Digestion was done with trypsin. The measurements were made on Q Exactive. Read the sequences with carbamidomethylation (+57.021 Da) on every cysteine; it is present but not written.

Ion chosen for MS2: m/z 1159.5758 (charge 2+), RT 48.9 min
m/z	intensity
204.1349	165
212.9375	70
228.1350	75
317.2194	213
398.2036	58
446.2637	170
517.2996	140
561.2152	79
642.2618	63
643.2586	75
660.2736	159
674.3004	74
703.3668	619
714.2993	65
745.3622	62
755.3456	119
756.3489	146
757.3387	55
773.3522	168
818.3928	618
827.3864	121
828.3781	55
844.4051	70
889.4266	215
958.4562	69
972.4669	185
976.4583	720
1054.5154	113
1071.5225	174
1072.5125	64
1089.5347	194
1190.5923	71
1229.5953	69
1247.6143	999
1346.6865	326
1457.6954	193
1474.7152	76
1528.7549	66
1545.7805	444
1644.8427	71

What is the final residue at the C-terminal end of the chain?
K, that is, lysine.

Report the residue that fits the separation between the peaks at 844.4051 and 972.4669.
A residue mass of 128.0586, that of glutamine (Q), matches the observed gap of 128.0618.

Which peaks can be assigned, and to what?
204.1349 -> y2 +GK | 317.2194 -> y3 +I | 446.2637 -> y4 +E | 517.2996 -> y5 +A | 703.3668 -> y7 +GE | 818.3928 -> y8 +N[+0.9840] | 889.4266 -> y9 +A | 976.4583 -> y10 +S | 1089.5347 -> y11 +I | 1190.5923 -> y12 +T | 1247.6143 -> y13 +G | 1346.6865 -> y14 +V | 1545.7805 -> y16 +AQ | 1644.8427 -> y17 +V | 228.1350 -> b2 +IN | 674.3004 -> b6 | 844.4051 -> b8 +VA | 972.4669 -> b9 +Q | 1071.5225 -> b10 +V | 1229.5953 -> b12 +GT | 958.4562 -> y10-H2O | 1072.5125 -> y11-NH3 | 1528.7549 -> y16-NH3 | 398.2036 -> b4-H2O | 756.3489 -> b7-NH3 | 827.3864 -> b8-NH3 | 1054.5154 -> b10-NH3

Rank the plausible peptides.
INTSEEVAQVGTISAN[+0.9840]GEAEIGK
Est. probability: 99%
Close rivals: nothing close

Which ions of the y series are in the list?
y2, y3, y4, y5, y7, y8, y9, y10, y11, y12, y13, y14, y16 and y17.

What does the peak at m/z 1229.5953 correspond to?
m/z 1229.5953 is b12: the first 12 residues (INTSEEVAQVGT), charge 1+.

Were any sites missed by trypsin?
No, none.